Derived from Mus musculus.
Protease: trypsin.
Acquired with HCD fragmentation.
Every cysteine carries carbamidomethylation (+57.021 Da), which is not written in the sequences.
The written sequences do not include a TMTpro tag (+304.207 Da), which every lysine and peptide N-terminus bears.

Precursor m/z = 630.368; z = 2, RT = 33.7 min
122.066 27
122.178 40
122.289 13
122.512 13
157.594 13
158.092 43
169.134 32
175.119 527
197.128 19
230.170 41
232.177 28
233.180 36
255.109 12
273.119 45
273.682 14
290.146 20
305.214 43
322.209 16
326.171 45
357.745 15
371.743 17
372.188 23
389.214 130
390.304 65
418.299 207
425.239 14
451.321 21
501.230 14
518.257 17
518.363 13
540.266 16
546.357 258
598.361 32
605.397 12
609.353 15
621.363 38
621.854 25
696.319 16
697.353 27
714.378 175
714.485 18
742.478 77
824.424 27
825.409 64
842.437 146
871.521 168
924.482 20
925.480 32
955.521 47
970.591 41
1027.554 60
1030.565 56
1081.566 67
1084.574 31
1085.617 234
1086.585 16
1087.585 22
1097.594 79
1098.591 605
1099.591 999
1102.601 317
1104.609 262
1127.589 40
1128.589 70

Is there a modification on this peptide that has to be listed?
No, there is none to report.

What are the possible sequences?
IQPVEVDR (confident, 99%)

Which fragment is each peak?
y1-NH3 158.092, internal PV-CO 169.134, y1 175.119, internal PV 197.128, y2-NH3 273.119, y2 290.146, cleaved tag 305.214, internal PVE 326.171, y3-NH3 372.188, y3 389.214, a1 390.304, b1 418.299, internal PVEV 425.239, y4-NH3 501.230, y4 518.257, a2 518.363, internal PVEVD 540.266, b2 546.357, precursor-H2O++ 621.363, precursor-NH3++ 621.854, y6-NH3 697.353, y6 714.378, a4 714.485, b4 742.478, y7-H2O 824.424, y7-NH3 825.409, y7 842.437, b5 871.521, b6 970.591, b7 1085.617